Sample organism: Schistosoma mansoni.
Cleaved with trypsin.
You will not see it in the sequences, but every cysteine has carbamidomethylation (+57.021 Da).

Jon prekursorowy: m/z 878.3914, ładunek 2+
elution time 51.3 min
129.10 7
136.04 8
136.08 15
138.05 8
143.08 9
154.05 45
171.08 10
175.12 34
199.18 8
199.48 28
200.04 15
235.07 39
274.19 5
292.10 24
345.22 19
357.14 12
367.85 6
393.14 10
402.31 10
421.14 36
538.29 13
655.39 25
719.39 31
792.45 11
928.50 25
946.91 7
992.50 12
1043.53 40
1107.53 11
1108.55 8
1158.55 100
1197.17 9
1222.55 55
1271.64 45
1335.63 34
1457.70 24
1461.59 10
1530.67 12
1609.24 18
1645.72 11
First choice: SM(+15.99)GEIDDCINM(+15.99)LAVR
P(correct): 99%
Mods: oxidation on M2 and oxidation on M11; Molecular formula: C69H118N20O27S3; Theoretical neutral mass: 1754.7637 Da; Share of listed intensity explained: 70%; Bond coverage: 10 of 14; Source protein: 40S ribosomal protein S21 (G4VQS2); Organism: Schistosoma mansoni; Precursor neutral mass: 1754.768 Da
Identified fragments: 171.08 [b2-CH4SO] | 175.12 [y1] | 235.07 [b2] | 274.19 [y2] | 292.10 [b3] | 345.22 [y3] | 357.14 [b4-CH4SO] | 393.14 [a4] | 421.14 [b4] | 655.39 [y6-CH4SO] | 719.39 [y6] | 928.50 [y8-CH4SO] | 992.50 [y8] | 1043.53 [y9-CH4SO] | 1107.53 [y9] | 1158.55 [y10-CH4SO] | 1222.55 [y10] | 1271.64 [y11-CH4SO] | 1335.63 [y11] | 1457.70 [y13-CH4SO]